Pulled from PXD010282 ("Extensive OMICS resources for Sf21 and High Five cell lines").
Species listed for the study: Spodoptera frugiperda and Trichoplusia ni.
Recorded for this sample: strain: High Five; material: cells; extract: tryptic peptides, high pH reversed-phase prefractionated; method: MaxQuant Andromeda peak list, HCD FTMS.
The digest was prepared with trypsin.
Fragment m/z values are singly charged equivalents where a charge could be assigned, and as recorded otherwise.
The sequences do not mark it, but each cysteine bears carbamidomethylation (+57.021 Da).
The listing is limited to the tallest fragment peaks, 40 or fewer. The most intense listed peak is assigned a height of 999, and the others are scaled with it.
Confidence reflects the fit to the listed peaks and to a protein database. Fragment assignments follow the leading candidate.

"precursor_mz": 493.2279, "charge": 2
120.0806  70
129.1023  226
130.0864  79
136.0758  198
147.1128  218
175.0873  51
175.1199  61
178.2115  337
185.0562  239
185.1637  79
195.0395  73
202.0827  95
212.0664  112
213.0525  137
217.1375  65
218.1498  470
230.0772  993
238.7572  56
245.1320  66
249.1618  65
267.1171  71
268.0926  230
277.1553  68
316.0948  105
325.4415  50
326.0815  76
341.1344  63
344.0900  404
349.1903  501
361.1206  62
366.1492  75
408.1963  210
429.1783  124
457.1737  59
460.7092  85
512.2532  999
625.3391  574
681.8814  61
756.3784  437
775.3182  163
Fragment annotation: y1 +K (147.11), y2 +A (218.15), y3 +M (349.19), y4 +Y (512.25), y5 +L (625.34), y6 +M (756.38), b2 +DN (230.08), b3 +M (361.12), y1-H2O (129.10), y1-NH3 (130.09), b2-H2O (212.07), b2-NH3 (213.05), b3-NH3 (344.09), b4-NH3 (457.17), a2 (202.08), int ML-CO (217.14), int ML (245.13), int LY-CO (249.16), int LY (277.16), int YMA (366.15), int MLY (408.20), imm(Y) (136.08)
Assignment: DNMLYMAK
Est. probability: 99%
Competing matches: none close
Chemical formula: C42H68N10O13S2
Error: +0.4 ppm
Bond coverage: 6 of 7
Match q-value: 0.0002
From protein: DDB1- and CUL4-associated factor 10 isoform X1 (LOC113505022, A0A7E5WRD4)
Location: 7-14
Precursor neutral mass: 984.441 Da